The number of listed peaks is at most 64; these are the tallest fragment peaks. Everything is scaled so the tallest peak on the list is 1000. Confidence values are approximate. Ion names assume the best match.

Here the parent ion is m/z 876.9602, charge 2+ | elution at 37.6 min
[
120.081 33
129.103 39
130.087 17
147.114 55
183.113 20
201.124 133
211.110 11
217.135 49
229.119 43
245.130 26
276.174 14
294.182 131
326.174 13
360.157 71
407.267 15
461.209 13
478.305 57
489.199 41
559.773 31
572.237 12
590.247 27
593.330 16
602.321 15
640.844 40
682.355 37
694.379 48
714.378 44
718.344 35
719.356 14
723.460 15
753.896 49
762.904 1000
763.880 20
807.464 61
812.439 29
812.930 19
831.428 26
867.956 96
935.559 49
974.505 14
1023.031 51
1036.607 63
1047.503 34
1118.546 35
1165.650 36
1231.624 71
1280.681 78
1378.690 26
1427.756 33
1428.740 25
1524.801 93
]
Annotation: 147.114 (y1), 294.182 (y2), 407.267 (y3), 478.305 (y4), 593.330 (y5), 694.379 (y6), 807.464 (y7), 935.559 (y8), 1036.607 (y9), 1165.650 (y10), 1280.681 (y11), 640.844 (y11^2), 1427.756 (y12), 714.378 (y12^2), 1524.801 (y13), 762.904 (y13^2), 812.439 (y14^2), 229.119 (b2), 326.174 (b3), 129.103 (y1-18), 130.087 (y1-17), 276.174 (y2-18), 753.896 (y13-18^2), 211.110 (b2-18), 201.124 (a2), 867.956 (precursor-18^2), 217.135 (internal-PF-28), 245.130 (internal-PF), 360.157 (internal-PFD), 489.199 (internal-PFDE), 590.247 (internal-PFDET), 718.344 (internal-PFDETK), 120.081 (F immonium)
ID: EVPFDETKITDAIFK (prob. 99%)
Mods: none | Formula: C81H125N17O26 | Error: +4.4 ppm | Share of listed intensity explained: 84% | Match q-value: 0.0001 | Order not fixed by the main ion series: none

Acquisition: The origin of the sample is Desulfofundulus sp. TPOSR. Recorded for this sample: strain: TPOSR (DSM 110707); genome: GCF_011393055.1; material: cells; treatment: lactate (20 mM) as electron donor; time: mid-exponential phase. Proteins were cut into peptides with trypsin. Acquisition: HCD on Orbitrap Exploris 480.